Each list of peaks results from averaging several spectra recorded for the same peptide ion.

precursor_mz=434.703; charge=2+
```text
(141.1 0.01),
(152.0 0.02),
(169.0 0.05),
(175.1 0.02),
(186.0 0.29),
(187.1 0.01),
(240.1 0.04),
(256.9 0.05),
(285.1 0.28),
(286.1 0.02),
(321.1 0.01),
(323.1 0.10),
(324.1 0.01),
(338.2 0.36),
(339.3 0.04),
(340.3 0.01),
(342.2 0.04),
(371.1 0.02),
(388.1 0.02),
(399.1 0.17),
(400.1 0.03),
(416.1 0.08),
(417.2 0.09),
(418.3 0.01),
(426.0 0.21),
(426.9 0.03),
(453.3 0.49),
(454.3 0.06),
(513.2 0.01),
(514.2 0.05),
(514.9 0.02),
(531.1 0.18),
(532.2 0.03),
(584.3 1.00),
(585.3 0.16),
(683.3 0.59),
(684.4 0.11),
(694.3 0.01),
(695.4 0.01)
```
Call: ANVMDYR
Assignment confidence: 99%
Modified residues: none
Chemical formula: C36H57N11O12S
Stretches of unproven order: A1-N2, Y6-R7
Fragment matches: y2 = 338.2; y3 = 453.3; y4 = 584.3; y5 = 683.3; y5++ = 342.2; b2 = 186.0; b3 = 285.1; b4 = 416.1; b5 = 531.1; b2-NH3 = 169.0; b5-NH3 = 514.2; b4-NH3 or y6++ = 399.1; precursor-H2O++ = 426.0; y3 13C = 454.3; b5 13C = 532.2; y4 13C = 585.3; y5 13C = 684.4

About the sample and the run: Sample organism: Gallus gallus. The fragments were produced by CID. Expect fragment mass errors of up to 0.5 m/z.